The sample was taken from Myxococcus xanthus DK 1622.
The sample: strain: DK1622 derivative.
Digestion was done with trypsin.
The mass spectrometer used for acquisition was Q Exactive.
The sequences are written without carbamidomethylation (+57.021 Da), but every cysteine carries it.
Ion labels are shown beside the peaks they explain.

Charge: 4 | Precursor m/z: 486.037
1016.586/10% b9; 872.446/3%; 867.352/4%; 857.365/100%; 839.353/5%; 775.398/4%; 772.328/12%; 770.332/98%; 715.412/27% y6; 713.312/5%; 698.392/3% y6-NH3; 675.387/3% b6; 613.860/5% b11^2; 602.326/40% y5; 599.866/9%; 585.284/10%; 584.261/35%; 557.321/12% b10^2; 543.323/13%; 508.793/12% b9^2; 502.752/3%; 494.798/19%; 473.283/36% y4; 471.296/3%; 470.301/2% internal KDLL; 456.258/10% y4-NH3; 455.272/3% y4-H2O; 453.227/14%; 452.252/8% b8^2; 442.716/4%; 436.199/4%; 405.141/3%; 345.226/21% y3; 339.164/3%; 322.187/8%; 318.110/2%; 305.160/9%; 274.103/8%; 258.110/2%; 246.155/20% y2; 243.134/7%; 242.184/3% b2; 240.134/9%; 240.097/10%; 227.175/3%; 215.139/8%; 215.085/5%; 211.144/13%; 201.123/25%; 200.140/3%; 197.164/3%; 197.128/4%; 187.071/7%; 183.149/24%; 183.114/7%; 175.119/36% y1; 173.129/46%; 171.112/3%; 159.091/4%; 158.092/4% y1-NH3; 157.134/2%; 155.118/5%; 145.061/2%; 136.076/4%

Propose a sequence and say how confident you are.
KISSMKDLLPILEQVAR
Confidence: almost certain, 99%
Other candidates: none

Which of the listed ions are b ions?
b2, b6, b8, b9, b10 and b11.

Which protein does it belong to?
Chaperonin GroEL 2 (groEL2, Q1D2S1), residues 225 to 241.